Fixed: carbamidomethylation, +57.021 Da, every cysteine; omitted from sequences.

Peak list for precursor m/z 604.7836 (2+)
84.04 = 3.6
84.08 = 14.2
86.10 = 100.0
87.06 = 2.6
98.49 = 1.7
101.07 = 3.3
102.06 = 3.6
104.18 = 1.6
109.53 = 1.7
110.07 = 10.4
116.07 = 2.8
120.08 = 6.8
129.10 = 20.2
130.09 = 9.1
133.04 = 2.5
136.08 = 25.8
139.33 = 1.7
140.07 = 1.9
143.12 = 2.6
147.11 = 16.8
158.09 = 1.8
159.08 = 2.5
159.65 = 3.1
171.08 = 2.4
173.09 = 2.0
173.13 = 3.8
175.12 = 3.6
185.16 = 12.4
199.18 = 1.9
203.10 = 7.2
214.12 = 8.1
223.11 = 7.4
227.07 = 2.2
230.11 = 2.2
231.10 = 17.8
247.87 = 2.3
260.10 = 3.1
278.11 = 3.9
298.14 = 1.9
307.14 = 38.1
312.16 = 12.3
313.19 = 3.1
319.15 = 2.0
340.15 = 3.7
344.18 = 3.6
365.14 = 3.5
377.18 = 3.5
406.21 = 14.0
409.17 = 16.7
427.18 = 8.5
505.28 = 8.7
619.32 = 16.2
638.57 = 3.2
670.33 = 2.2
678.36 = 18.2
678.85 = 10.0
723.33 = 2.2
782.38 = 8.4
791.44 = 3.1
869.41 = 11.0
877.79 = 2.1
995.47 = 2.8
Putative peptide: (-17.03)-QDISYNVVCK
ID confidence: 0.99
Modified residues: cyclisation to pyroglutamate on the N-terminus
Formula: C52H81N13O18S
Monoisotopic mass: 1207.5543 Da
From protein: Ephrin type-A receptor 4 (EPHA4, P54764)
Location: 358-367
Assignments: 84.04 a1 | 84.08 imm(K-NH3) | 86.10 imm(L/I) | 87.06 imm(N) | 101.07 imm(Q) | 129.10 y1-H2O | 130.09 y1-NH3 | 133.04 imm(C(cam)) | 136.08 imm(Y) | 147.11 y1 | 214.12 int. NV | 227.07 b2 | 260.10 int. VC | 278.11 int. YN | 307.14 y2 | 312.16 a3 | 313.19 int. NVV | 340.15 b3 | 365.14 int. SYN | 377.18 int. YNV | 406.21 y3 | 409.17 b4-H2O | 427.18 b4 | 505.28 y4 | 619.32 y5 | 782.38 y6 | 869.41 y7

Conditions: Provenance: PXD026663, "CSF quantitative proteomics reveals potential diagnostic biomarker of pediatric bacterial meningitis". Species sampled: Homo sapiens. Sample details: material: cerebrospinal fluid. For digestion, trypsin was used. Which instrument? Q Exactive. Where isotope peaks gave a fragment's charge, it was converted to its singly charged m/z.